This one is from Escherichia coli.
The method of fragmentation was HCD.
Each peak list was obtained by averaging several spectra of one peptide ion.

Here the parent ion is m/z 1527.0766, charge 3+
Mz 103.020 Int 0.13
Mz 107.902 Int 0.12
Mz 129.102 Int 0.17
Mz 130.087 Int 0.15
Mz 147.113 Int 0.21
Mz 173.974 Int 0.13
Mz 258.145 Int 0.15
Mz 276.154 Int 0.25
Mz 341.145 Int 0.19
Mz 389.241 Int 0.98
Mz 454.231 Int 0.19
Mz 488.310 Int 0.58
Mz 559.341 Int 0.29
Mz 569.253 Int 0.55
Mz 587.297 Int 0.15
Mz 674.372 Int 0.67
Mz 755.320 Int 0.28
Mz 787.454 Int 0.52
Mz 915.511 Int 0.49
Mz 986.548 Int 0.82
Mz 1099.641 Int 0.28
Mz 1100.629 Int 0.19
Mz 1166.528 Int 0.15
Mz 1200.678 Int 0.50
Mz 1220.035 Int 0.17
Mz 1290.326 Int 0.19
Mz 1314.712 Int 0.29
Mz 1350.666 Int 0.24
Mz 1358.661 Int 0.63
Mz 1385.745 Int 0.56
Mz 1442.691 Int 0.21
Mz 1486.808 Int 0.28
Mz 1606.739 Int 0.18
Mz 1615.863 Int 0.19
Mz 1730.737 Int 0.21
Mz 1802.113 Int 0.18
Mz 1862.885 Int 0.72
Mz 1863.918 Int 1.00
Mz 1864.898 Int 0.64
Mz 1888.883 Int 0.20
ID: WSDVVIHNNTLYYTGVPEN(deam)LDADAFEQTANTLAQIDAVLEK
Estimated confidence: very weak
Runners-up: WSDVVIHNNTLYYTGVPENLDADAFEQ(deam)TANTLAQIDAVLEK - very weak; WSDVVIHNN(deam)TLYYTGVPENLDADAFEQTANTLAQIDAVLEK - very weak; WSDVVIHN(deam)NTLYYTGVPENLDADAFEQTANTLAQIDAVLEK - very weak
Species: Escherichia coli
Annotation for the first candidate:
b16 M+1 1863.92
y3 389.24
y9 986.55
b16 1862.89
y6 674.37
b16 M+2 1864.90
y4 488.31
y13 1385.75
b5-18 569.25
y7 787.45
y11 1200.68
y8 915.51
y12 1314.71
y5 559.34
y10 1099.64
y14 1486.81
y2 276.15
y25-17^2 1350.67
b12 1442.69
y1 147.11
y10 M+1 1100.63
y1-18 129.10
y2-18 258.15
y1-17 130.09
b10 1166.53
b5 587.30